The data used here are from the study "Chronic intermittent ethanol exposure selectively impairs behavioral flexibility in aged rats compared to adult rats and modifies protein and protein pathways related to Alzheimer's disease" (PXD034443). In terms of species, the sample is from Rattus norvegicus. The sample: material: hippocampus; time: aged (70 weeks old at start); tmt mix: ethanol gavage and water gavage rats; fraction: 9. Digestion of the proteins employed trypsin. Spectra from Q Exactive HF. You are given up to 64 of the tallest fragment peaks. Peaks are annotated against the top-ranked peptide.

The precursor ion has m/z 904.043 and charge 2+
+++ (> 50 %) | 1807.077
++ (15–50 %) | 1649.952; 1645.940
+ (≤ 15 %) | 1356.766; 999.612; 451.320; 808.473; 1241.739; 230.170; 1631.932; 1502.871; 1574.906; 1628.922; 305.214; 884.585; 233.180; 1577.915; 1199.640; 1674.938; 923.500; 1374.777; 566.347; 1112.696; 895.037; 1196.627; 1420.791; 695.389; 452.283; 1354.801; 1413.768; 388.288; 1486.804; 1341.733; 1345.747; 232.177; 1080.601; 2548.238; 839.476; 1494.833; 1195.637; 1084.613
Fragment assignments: 1807.077: parent, 1356.766: b_6, 999.612: b_3, 451.320: y_1, 808.473: y_4, 1241.739: b_5, 305.214: intact tag, 884.585: b_2, 923.500: y_5, 566.347: y_2, 1112.696: b_4, 895.037: parent-H2O^2, 695.389: y_3, 452.283: b_1
Assignment: (+304.21)-FK(+304.21)DLEDK(+304.21)
Match confidence: high
Modifications: a TMTpro tag on the N-terminus, a TMTpro tag on K2 and a TMTpro tag on K7
Molecular formula: C64[13C]21H138N12[15N]6O23
Calculated mass: 1806.0709 Da
Explained intensity: 54%
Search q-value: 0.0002
Protein's organism: Rattus norvegicus
Precursor neutral mass: 1806.071 Da